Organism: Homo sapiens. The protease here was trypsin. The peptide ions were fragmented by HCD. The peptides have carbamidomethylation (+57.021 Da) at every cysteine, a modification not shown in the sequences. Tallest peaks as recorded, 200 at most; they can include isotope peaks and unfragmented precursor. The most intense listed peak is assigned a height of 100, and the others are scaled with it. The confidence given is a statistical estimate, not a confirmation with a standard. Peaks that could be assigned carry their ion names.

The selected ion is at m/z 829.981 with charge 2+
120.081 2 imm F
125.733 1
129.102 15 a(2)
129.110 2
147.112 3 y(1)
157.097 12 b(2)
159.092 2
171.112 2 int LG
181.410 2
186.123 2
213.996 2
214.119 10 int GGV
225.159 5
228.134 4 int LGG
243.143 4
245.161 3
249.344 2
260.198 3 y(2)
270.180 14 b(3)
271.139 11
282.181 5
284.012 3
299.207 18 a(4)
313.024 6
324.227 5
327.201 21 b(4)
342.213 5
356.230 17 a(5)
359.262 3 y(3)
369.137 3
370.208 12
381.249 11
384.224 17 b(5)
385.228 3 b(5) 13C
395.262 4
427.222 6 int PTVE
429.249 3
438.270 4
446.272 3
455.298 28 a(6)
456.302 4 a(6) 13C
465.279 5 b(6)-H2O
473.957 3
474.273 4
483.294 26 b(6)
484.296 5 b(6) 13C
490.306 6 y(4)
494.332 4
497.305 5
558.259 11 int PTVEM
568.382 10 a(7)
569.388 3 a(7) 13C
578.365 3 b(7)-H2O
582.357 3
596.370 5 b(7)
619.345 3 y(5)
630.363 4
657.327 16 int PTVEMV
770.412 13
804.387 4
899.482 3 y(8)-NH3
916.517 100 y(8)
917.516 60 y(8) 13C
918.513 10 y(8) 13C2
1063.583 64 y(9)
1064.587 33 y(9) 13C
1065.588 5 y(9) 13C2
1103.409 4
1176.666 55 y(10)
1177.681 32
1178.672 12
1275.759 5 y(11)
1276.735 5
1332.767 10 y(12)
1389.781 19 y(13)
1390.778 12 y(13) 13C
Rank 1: GVLGGVLFPTVEMVIK (99%)
Chemical formula: C78H131N17O20S; Theoretical neutral mass: 1657.9477 Da; Observed mass: 1657.947 Da; Order not shown by the fragments: G1-V2, P9-V11